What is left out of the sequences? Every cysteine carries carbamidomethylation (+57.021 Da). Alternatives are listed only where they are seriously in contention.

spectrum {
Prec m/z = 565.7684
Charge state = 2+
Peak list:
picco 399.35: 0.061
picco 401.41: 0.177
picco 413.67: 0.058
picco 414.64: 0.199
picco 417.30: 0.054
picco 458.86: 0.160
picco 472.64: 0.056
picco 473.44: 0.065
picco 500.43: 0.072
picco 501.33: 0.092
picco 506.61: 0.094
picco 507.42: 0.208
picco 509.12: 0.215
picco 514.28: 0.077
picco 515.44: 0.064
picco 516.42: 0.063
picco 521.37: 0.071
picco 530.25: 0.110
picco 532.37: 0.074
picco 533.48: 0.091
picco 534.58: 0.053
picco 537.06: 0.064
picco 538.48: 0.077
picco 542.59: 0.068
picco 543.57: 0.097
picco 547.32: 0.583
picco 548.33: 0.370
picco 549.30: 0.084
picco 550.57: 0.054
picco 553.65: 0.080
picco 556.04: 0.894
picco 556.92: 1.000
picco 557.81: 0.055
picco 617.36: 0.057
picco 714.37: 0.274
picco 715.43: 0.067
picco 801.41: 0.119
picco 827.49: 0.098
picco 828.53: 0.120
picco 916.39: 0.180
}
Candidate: ITDSPSMHSR (0.99)
Modifications: none | Calculated mass: 1129.5186 Da | Precursor error: +3.2 ppm | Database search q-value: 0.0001 | From protein: Threonine synthase-like 1 (CGI_10009616, K1PRV2) | Neutral mass: 1129.522 Da | Residues the ladder does not order: I1-T2, M7-R10
Fragment matches:
401.41 y7(2+)
417.30 b4
458.86 y8(2+)
514.28 b5
530.25 y4
556.92 prec-18(2+)
617.36 y5
714.37 y6
715.43 y6 13C
801.41 y7
916.39 y8

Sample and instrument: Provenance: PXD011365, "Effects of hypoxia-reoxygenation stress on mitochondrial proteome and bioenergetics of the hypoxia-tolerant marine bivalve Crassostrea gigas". Organism of origin: Magallana gigas. The digestion used trypsin. Fragments were measured at unit resolution, so match them within 0.5 m/z.